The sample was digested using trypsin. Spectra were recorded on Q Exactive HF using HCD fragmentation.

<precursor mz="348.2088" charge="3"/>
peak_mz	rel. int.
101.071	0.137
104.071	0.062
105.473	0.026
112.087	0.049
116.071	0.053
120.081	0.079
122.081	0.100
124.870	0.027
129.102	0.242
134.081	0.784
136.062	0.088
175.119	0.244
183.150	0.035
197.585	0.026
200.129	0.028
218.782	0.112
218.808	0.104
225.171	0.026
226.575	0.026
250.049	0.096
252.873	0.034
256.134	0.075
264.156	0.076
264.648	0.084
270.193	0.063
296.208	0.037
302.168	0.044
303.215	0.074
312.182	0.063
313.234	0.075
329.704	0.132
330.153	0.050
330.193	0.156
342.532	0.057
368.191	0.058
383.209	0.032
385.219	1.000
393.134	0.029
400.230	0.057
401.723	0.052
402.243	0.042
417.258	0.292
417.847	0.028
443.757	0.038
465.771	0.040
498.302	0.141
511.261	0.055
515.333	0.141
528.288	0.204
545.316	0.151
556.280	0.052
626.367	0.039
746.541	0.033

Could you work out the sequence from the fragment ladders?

The precursor m/z of 348.2088 at charge 3+ translates to a neutral mass of 1041.605 Da.

With water plus a proton (19.018) as the starting point, the y ladder from the C-terminus reads:
y1 175.119: +156.101 = R
y2 303.215: +128.096 = K
y3 417.258: +114.043 = N
y4 545.316: +128.058 = Q
MH+ minus the last y ion: 497.30 = a stretch that the mass alone does not identify

b series from the N-terminal end, starting value H+ (1.007):
b2 270.193: +269.186 = possibly L/I + R
b3 385.219: +115.026 = D
b4 498.302: +113.083 = L/I
b5 626.367: +128.065 = Q
Last b ion to whole peptide (MH+, less water): 398.23 = a stretch that the mass alone does not identify

So far the sequence reads {269.186}DLQNKR, with masses in place of the unread parts. L stands for leucine or isoleucine, which have the same mass.

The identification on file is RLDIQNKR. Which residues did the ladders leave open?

269.186: RL, 269.185 by calculation
Whole peptide: calculated 1041.604 Da, measured 1041.605.

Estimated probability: 0.99
Fragment matches:
101.071,Imm-Q
112.087,Imm-R-NH3
175.119,y1
264.648,y4-NH3^2
270.193,b2
303.215,y2
329.704,y5^2
342.532,precursor-NH3^3
368.191,b3-NH3
385.219,b3
400.230,y3-NH3
417.258,y3
443.757,y7^2
498.302,b4
528.288,y4-NH3
545.316,y4
626.367,b5